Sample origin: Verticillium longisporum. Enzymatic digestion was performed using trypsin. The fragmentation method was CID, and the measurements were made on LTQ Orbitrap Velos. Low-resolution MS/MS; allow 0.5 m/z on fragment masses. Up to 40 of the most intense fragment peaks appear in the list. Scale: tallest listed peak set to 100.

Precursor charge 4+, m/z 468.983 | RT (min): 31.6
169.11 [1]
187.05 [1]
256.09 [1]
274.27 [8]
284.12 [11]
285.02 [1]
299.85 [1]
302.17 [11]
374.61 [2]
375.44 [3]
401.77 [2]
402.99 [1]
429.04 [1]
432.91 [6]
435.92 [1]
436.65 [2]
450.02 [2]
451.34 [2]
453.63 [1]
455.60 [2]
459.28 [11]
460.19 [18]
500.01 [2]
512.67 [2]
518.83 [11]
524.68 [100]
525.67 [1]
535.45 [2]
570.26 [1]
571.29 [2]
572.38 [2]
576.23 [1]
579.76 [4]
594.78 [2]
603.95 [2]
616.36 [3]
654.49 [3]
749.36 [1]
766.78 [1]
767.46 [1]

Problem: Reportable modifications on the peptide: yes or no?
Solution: No modification to report.

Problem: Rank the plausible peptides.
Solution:
1) DWYTTHAPVSVEDKPK (prob. 99%)

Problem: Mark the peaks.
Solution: a2 = 274.27, b2-H2O = 284.12, b2 = 302.17, y12^3 = 436.65, y14-H2O^3 = 518.83, y14^3 = 524.68, b10^2 = 579.76, y11^2 = 603.95, y5 = 616.36, y12^2 = 654.49

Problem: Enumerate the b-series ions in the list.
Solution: b2 and b10.

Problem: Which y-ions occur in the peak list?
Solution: y5, y11, y12 and y14.

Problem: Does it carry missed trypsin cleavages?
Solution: None were missed.